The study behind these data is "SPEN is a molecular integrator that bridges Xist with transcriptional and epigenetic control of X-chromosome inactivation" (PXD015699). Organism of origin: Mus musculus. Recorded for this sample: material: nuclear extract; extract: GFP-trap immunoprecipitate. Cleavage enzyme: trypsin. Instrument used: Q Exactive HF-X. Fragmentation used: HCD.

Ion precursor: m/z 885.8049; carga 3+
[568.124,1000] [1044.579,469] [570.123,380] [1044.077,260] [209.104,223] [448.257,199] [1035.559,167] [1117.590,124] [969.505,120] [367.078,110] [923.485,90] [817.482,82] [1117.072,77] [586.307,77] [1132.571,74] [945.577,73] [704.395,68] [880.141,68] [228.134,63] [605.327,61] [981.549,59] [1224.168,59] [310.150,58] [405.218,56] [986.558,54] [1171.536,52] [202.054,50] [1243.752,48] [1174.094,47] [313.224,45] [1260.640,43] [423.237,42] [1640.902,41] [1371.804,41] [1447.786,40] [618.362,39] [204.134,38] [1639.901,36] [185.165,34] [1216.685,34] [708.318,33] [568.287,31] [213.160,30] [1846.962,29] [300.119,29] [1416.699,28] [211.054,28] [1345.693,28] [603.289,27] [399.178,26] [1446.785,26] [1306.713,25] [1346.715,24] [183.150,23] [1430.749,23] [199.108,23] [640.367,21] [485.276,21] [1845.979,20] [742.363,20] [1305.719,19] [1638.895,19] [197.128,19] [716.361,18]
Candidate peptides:
  HATIYPTEEELQAVQKIVSITER, near certain, 99%
Modified residues: none | Chemical formula: C117H191N31O39 | Theoretical neutral mass: 2654.3915 Da | Mass error: +0.5 ppm | Share of listed intensity explained: 24% | Cleavages seen: 12 of 22 | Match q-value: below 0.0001 | From protein: Zinc finger RNA-binding protein (Zfr, O88532) | Protein positions: 731-753 | Organism: Mus musculus
Labelled peaks: 209.104 (b2); 310.150 (b3); 423.237 (b4); 568.287 (b5-H2O); 586.307 (b5); 605.327 (y5); 704.395 (y6); 742.363 (b13 2+); 817.482 (y7); 880.141 (parent-NH3 3+); 945.577 (y8); 1035.559 (y18 2+); 1117.590 (b20-NH3 2+); 1171.536 (b10); 1224.168 (y21 2+); 1243.752 (y11); 1371.804 (y12)